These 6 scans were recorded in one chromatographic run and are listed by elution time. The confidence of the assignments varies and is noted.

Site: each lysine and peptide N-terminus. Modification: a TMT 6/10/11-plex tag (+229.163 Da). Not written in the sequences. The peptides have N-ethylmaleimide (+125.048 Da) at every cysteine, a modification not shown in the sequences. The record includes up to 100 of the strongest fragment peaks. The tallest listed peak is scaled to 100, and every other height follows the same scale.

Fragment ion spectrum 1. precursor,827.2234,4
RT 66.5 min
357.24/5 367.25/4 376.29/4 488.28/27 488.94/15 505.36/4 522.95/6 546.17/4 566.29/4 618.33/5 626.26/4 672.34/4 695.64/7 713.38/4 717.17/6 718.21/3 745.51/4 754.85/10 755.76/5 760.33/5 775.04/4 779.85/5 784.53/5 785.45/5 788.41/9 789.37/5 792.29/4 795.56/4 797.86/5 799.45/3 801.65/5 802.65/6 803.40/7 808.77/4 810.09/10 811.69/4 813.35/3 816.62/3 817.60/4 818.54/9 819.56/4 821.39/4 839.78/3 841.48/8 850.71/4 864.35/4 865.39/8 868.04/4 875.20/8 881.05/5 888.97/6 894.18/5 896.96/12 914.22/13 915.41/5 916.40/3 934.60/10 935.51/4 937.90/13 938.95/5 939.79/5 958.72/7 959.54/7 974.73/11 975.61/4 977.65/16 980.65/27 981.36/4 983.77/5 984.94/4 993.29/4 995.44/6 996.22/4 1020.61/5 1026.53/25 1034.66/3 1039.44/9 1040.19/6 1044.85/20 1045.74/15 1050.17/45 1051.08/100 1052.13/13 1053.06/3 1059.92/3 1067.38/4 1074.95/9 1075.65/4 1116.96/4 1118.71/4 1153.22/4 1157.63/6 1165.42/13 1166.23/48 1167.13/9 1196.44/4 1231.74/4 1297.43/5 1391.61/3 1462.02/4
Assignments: 367.25 b1+, 376.29 y1+, 488.28 y2-NH3+ or y4++, 505.36 y2+, 566.29 b3+, 618.33 y3+, 713.38 b4+, 754.85 y13+++, 914.22 y17+++, 934.60 b18+++, 937.90 y18+++, 977.65 b19+++, 980.65 y19+++, 1026.53 b7-H2O+, 1039.44 y11++, 1051.08 b14++, 1074.95 y12++, 1157.63 b8+, 1165.42 b16++
Top candidate: HQAFMAELASNKEWLDKIEK at M+1
Assignment confidence: moderate, 80%
Other candidates: HQAFMAELASN[+0.9840]KEWLDKIEK, very weak, 20%
Protein: Spectrin beta chain, non-erythrocytic 1 (Sptbn1, Q62261); Taxon: Mus musculus

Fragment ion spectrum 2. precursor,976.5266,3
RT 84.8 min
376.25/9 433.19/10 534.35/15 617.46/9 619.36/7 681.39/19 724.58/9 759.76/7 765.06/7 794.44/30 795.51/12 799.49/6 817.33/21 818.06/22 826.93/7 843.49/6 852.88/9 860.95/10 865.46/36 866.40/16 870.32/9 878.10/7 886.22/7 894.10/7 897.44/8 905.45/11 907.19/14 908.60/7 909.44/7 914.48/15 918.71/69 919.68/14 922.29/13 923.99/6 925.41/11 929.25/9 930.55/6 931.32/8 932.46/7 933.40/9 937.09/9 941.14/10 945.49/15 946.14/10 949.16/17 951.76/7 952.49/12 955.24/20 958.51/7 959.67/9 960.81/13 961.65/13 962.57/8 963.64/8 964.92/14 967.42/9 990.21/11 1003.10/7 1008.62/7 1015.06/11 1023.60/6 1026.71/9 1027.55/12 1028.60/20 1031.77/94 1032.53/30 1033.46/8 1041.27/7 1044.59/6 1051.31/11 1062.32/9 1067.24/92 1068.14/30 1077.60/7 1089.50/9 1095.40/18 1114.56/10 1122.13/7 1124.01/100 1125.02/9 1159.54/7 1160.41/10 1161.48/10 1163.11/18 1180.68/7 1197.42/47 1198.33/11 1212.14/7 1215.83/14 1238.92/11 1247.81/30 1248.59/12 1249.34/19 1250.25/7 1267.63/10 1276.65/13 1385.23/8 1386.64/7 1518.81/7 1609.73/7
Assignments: 376.25 y1+, 433.19 y2+ or y6++, 534.35 y3+, 681.39 y4+, 724.58 b8++, 794.44 y5+, 795.51 y5+ M+1, 817.33 b10++, 860.95 b11++, 865.46 y6+, 866.40 y6+ M+1, 918.71 b12++, 963.64 y16++, 1031.77 b14++, 1067.24 b15++, 1077.60 y17++, 1114.56 b16-H2O++, 1124.01 b16++, 1197.42 b17++, 1247.81 b18++, 1518.81 b9+
Top candidate: KADCTITMADSDLLALM[+15.9949]TGK at M+1
Assignment confidence: very strong, 99%
Intensity explained: 44%; Protein: Sterol carrier protein 2 (Scp2, P32020); Taxon: Mus musculus; Residues whose order the peaks leave open: K1-D3, T5-M8

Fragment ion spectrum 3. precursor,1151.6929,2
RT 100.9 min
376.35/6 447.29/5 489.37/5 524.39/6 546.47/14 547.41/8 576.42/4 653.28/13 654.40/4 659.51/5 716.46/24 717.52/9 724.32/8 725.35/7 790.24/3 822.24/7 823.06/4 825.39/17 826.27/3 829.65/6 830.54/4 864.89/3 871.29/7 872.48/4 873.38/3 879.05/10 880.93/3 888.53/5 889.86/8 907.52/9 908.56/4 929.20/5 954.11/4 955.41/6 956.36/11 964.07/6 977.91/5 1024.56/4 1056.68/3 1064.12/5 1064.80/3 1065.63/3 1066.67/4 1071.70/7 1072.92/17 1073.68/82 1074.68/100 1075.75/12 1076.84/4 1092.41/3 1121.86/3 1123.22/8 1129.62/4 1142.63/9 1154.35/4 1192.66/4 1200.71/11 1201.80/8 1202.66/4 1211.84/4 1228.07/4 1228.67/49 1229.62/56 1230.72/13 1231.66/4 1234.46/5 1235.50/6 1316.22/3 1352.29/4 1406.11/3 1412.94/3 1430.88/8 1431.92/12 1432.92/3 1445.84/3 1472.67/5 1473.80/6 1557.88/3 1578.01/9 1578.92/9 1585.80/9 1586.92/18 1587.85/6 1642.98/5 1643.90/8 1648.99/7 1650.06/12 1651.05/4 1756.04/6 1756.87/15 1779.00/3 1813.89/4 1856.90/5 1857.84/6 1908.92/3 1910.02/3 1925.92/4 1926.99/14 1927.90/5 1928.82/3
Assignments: 376.35 y1+, 489.37 y2+, 524.39 b2+, 546.47 y3+, 653.28 b3+, 654.40 b3+ M+1, 659.51 y4+, 716.46 y5+, 717.52 y5+ M+1, 724.32 b4+, 825.39 y11++, 829.65 y6+, 830.54 y6+ M+1, 871.29 b5+, 872.48 b5+ M+1, 889.86 y12++, 1056.68 y8-NH3+, 1073.68 y8+, 1200.71 a6+, 1228.67 b6+, 1412.94 y9-H2O+, 1430.88 y9+, 1472.67 b8+, 1557.88 a9+, 1578.01 y10+, 1578.92 y10+ M+1, 1585.80 b9+, 1642.98 b10+, 1648.99 y11+, 1756.04 b11+
Top candidate: YMEAFKPFLGIGLK at M+1
Assignment confidence: very strong, 99%
Intensity explained: 38%; Protein: Importin subunit beta-1 (Kpnb1, P70168); Taxon: Mus musculus; Residues whose order the peaks leave open: Y1-M2, P7-F8

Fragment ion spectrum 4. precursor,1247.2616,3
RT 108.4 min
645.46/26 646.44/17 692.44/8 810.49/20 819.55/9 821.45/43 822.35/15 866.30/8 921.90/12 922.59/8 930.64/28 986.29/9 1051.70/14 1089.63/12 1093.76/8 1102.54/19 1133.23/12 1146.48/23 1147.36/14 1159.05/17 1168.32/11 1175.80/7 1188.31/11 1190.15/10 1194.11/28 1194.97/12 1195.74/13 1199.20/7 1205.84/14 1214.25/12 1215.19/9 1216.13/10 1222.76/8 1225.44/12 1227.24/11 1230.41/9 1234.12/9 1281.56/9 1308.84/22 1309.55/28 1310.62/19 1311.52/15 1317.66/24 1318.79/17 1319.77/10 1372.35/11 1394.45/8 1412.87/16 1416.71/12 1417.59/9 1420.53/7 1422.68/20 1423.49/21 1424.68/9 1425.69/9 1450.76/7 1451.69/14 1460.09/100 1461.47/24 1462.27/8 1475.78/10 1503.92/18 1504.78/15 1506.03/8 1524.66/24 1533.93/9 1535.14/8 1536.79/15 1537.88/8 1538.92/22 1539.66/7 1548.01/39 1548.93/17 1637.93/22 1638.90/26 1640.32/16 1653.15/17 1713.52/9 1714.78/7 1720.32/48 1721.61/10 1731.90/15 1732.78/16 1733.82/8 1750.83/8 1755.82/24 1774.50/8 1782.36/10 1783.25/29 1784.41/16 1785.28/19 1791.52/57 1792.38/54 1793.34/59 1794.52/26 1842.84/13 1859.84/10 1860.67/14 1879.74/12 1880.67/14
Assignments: 645.46 y5+, 692.44 b3+, 821.45 b4+, 822.35 b4+ M+1, 930.64 y12++, 1051.70 y14++, 1089.63 y7+, 1146.48 b6+, 1147.36 b6+ M+1, 1159.05 y16++, 1281.56 a7+, 1309.55 b7+, 1310.62 b7+ M+1, 1317.66 y8+, 1318.79 y8+ M+1, 1416.71 y9+, 1417.59 y9+ M+1, 1422.68 b8+, 1423.49 b8+ M+1, 1450.76 y20-H2O++, 1460.09 y20++, 1503.92 y10+, 1504.78 y10+ M+1, 1536.79 b9+, 1537.88 b9+ M+1, 1538.92 b19-H2O++, 1548.01 b19++, 1714.78 y11-NH3+, 1731.90 y11+, 1732.78 y11+ M+1, 1750.83 b11+
Top candidate: AYCEPCYINTLEQCSVCSKPIMER at M+1
Assignment confidence: moderate, 80%
Other candidates: AYCEPCYINTLEQ[+0.9840]CSVCSKPIMER, very weak, 15%
Protein: Lipoma-preferred partner homolog (Lpp, Q8BFW7); Taxon: Mus musculus

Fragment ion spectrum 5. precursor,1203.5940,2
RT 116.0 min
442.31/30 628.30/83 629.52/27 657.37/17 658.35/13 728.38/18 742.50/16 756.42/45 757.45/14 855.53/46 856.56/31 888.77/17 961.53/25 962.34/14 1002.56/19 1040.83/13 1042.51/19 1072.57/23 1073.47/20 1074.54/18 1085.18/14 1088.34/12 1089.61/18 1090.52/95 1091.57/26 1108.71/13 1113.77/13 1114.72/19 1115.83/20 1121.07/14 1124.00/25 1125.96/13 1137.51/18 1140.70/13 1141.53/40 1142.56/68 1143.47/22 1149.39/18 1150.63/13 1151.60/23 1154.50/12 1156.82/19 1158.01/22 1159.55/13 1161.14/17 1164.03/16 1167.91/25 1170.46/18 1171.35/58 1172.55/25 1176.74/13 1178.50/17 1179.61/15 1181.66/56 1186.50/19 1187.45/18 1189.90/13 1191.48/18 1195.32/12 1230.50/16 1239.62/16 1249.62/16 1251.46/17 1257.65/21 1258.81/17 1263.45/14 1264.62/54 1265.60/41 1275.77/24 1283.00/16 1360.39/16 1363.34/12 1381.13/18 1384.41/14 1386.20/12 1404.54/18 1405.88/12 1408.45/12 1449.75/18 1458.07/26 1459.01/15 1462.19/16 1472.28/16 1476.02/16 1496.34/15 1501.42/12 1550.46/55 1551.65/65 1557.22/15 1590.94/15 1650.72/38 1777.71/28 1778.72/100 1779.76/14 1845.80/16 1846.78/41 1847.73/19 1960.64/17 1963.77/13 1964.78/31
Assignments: 442.31 y4+, 628.30 y6+, 657.37 b4+, 728.38 a5+, 756.42 b5+, 757.45 b5+ M+1, 855.53 b6+, 856.56 b6+ M+1, 1002.56 b7+, 1042.51 y9+, 1141.53 y10+, 1264.62 b9+, 1265.60 b9+ M+1, 1777.71 b13+, 1845.80 y16+, 1963.77 b15+
Top candidate: DTNPVVFFDVCADGEPLGR at M+1
Assignment confidence: very strong, 99%
Intensity explained: 22%; Protein: E3 SUMO-protein ligase RanBP2 (Ranbp2, Q9ERU9); Taxon: Mus musculus; Residues whose order the peaks leave open: D1-N3, F8-D9, C11-D13, G14-E15, P16-R19

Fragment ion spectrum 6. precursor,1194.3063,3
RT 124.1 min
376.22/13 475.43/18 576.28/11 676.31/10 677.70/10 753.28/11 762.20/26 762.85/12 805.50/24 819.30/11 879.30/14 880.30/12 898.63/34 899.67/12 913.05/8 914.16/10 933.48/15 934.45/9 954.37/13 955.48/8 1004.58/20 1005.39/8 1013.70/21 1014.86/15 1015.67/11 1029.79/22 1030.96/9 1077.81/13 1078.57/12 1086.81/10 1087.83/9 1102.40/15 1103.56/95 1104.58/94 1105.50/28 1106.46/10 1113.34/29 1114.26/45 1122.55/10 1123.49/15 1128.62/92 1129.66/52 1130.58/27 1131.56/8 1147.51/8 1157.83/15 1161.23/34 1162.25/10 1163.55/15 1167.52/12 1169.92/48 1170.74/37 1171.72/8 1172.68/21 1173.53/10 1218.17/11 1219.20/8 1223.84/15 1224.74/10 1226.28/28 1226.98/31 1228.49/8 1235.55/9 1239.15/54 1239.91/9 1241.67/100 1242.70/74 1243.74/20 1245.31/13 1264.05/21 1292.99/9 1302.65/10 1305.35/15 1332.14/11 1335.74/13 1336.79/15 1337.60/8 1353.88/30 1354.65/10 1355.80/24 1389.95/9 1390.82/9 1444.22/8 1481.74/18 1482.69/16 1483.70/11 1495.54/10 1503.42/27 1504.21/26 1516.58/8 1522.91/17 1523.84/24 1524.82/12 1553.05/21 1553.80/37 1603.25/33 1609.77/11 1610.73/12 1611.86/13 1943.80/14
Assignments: 376.22 y1+, 475.43 y2+, 676.31 b4+, 805.50 b5+, 898.63 y6+, 899.67 y6+ M+1, 933.48 b6+, 934.45 b6+ M+1, 1004.58 b7+, 1005.39 b7+ M+1, 1013.70 y7+, 1014.86 y7+ M+1, 1077.81 b17++, 1103.56 b8+, 1113.34 b18++ or y18++, 1128.62 y8+, 1129.66 y8+ M+1, 1169.92 b19++, 1172.68 b9-H2O+, 1226.28 b20++, 1241.67 y9+, 1242.70 y9+ M+1, 1332.14 b22-H2O++, 1335.74 b10-H2O+, 1336.79 y10-H2O+, 1337.60 y10-H2O+ M+1, 1389.95 b23++, 1444.22 y24-NH3++, 1481.74 b11+, 1482.69 b11+ M+1, 1503.42 b25++, 1522.91 y12+, 1553.05 b26++, 1609.77 b12+, 1610.73 b12+ M+1
Top candidate: DAFLEQAVSYQQFADNPAIIDDPNLVVK at M+2
Assignment confidence: weak, 45%
Other candidates: DAFLEQAVSYQQFADN[+0.9840]PAIIDDPNLVVK at M+1, very weak, 30%; DAFLEQAVSYQ[+0.9840]QFADNPAIIDDPNLVVK at M+1, very weak, 10%; DAFLEQAVSYQQ[+0.9840]FADNPAIIDDPNLVVK at M+1, very weak, 10%
Protein: Phosphatidate phosphatase LPIN1 (Lpin1, Q91ZP3); Taxon: Mus musculus

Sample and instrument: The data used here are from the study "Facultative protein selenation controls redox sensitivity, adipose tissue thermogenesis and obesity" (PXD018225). This one is from Mus musculus. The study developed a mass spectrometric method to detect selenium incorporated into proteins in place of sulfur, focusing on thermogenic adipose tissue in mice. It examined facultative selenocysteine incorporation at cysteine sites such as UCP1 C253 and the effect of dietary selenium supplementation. Proteins were proteolysed with trypsin. Fragmentation was carried out by CID, with LTQ Orbitrap Velos as the instrument. Fragments were measured at unit resolution, so match them within 0.5 m/z.